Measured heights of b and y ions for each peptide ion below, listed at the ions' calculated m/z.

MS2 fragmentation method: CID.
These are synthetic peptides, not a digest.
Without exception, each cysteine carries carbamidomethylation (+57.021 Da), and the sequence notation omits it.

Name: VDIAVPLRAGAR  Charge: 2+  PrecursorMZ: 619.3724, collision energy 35
328.187 Th / 2 [b3+], 370.730 Th / 4 [y7++], 374.215 Th / 1 [y4+],
399.224 Th / 3 [b4+], 420.264 Th / 2 [y8++], 455.783 Th / 2 [y9++],
498.292 Th / 2 [b5+], 512.325 Th / 100 [y10++], 740.453 Th / 6 [y7+],
1063.626 Th / 2 [b11+]

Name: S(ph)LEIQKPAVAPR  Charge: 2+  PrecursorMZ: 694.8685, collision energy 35
272.172 Th / 12 [y2+], 281.090 Th / 6 [b2+], 343.209 Th / 30 [y3+],
369.735 Th / 5 [y7++], 390.189 Th / 3 [b6++], 410.132 Th / 24 [b3+],
433.764 Th / 4 [y8++], 438.715 Th / 4 [b7++], 442.277 Th / 8 [y4+],
474.234 Th / 3 [b8++], 490.306 Th / 38 [y9++], 513.314 Th / 7 [y5+],
523.216 Th / 15 [b4+], 554.827 Th / 33 [y10++], 559.286 Th / 5 [b10++],
607.813 Th / 6 [b11++], 610.367 Th / 100 [y6+], 611.369 Th / 93 [y11++],
651.275 Th / 18 [b5+], 738.462 Th / 31 [y7+], 779.370 Th / 5 [b6+],
866.521 Th / 33 [y8+], 876.423 Th / 4 [b7+], 947.460 Th / 2 [b8+],
979.605 Th / 19 [y9+], 1046.528 Th / 6 [b9+], 1117.565 Th / 4 [b10+],
1214.618 Th / 1 [b11+]

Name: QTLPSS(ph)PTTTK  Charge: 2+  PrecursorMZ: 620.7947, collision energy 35
230.114 Th / 4 [b2+], 248.160 Th / 3 [y2+], 274.158 Th / 2 [y5++],
343.198 Th / 6 [b3+], 349.208 Th / 4 [y3+], 401.173 Th / 2 [y7++],
440.250 Th / 2 [b4+], 450.256 Th / 100 [y4+], 506.242 Th / 9 [y9++],
527.282 Th / 23 [b5+], 547.309 Th / 9 [y5+], 556.765 Th / 7 [y10++],
714.307 Th / 5 [y6+], 801.339 Th / 2 [y7+], 898.392 Th / 33 [y8+],
1011.476 Th / 5 [y9+], 1094.477 Th / 3 [b10+], 1112.523 Th / 2 [y10+]

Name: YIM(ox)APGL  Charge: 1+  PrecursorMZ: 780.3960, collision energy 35
277.155 Th / 2 [b2+], 286.176 Th / 11 [y3+], 357.213 Th / 6 [y4+],
424.190 Th / 38 [b3+], 495.227 Th / 100 [b4+], 504.249 Th / 10 [y5+],
592.280 Th / 6 [b5+], 649.301 Th / 6 [b6+]

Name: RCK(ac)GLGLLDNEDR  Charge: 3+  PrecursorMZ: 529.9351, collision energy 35
175.119 Th / 2 [y1+], 272.637 Th / 1 [b4++], 290.146 Th / 4 [y2+],
317.139 Th / 3 [b2+], 324.633 Th / 2 [y5++], 329.179 Th / 2 [b5++],
357.689 Th / 6 [b6++], 381.175 Th / 19 [y6++], 414.231 Th / 62 [b7++],
419.188 Th / 3 [y3+], 437.717 Th / 5 [y7++], 466.228 Th / 4 [y8++],
470.773 Th / 100 [b8++], 522.770 Th / 2 [y9++], 544.266 Th / 3 [b4+],
551.280 Th / 1 [y10++], 585.308 Th / 4 [b10++], 636.333 Th / 1 [y11++],
648.258 Th / 60 [y5+], 649.830 Th / 5 [b11++], 657.350 Th / 6 [b5+],
707.343 Th / 3 [b12++], 714.372 Th / 9 [b6+], 761.342 Th / 28 [y6+],
827.456 Th / 19 [b7+], 874.427 Th / 2 [y7+], 931.448 Th / 3 [y8+]

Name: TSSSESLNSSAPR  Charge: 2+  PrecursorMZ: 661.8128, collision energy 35
272.172 Th / 81 [y2+], 343.209 Th / 67 [y3+], 363.151 Th / 4 [b4+],
416.220 Th / 4 [y8++], 430.241 Th / 28 [y4+], 480.741 Th / 4 [y9++],
492.194 Th / 12 [b5+], 517.273 Th / 49 [y5+], 524.257 Th / 5 [y10++],
567.773 Th / 39 [y11++], 579.226 Th / 7 [b6+], 631.316 Th / 100 [y6+],
692.310 Th / 11 [b7+], 744.400 Th / 37 [y7+], 806.353 Th / 16 [b8+],
831.432 Th / 84 [y8+], 893.385 Th / 12 [b9+], 960.474 Th / 21 [y9+],
980.417 Th / 19 [b10+], 1047.506 Th / 16 [y10+], 1051.454 Th / 28 [b11+],
1134.539 Th / 14 [y11+], 1148.507 Th / 2 [b12+]

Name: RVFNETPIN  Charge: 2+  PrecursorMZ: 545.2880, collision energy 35
246.145 Th / 2 [y2+], 256.177 Th / 2 [b2+], 343.198 Th / 70 [y3+],
374.193 Th / 2 [b6++], 403.245 Th / 6 [b3+], 422.719 Th / 17 [b7++],
444.245 Th / 18 [y4+], 479.261 Th / 22 [b8++], 517.288 Th / 22 [b4+],
573.288 Th / 6 [y5+], 646.331 Th / 20 [b5+], 687.331 Th / 5 [y6+],
747.378 Th / 100 [b6+], 834.399 Th / 1 [y7+], 957.515 Th / 50 [b8+]

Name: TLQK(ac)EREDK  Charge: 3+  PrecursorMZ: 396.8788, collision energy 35
215.139 Th / 11 [b2+], 262.140 Th / 2 [y2+], 338.667 Th / 1 [y5++],
391.182 Th / 16 [y3+], 423.719 Th / 8 [y6++], 464.248 Th / 2 [b7++],
487.749 Th / 100 [y7++], 521.762 Th / 2 [b8++], 544.291 Th / 7 [y8++]

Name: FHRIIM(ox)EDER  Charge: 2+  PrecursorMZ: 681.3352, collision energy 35
285.135 Th / 1 [b2+], 304.162 Th / 82 [y2+], 419.188 Th / 3 [y3+],
529.758 Th / 5 [b8++], 539.271 Th / 2 [y8++], 548.231 Th / 1 [y4+],
554.320 Th / 2 [b4+], 594.279 Th / 2 [b9++], 607.801 Th / 3 [y9++],
667.404 Th / 1 [b5+], 808.351 Th / 2 [y6+], 921.435 Th / 3 [y7+],
943.482 Th / 4 [b7+], 1058.509 Th / 100 [b8+], 1077.536 Th / 1 [y8+],
1187.551 Th / 9 [b9+], 1214.595 Th / 1 [y9+]

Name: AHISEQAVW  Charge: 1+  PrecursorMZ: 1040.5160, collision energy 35
322.187 Th / 1 [b3+], 538.262 Th / 2 [b5+], 666.321 Th / 9 [b6+],
719.336 Th / 3 [y6+], 737.358 Th / 27 [b7+], 832.420 Th / 1 [y7+],
836.426 Th / 100 [b8+]

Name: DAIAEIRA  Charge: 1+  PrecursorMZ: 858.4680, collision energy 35
300.155 Th / 3 [b3+], 359.240 Th / 21 [y3+], 371.193 Th / 2 [b4+],
500.235 Th / 6 [b5+], 559.320 Th / 2 [y5+], 613.319 Th / 3 [b6+],
672.404 Th / 9 [y6+], 743.441 Th / 100 [y7+], 769.420 Th / 12 [b7+]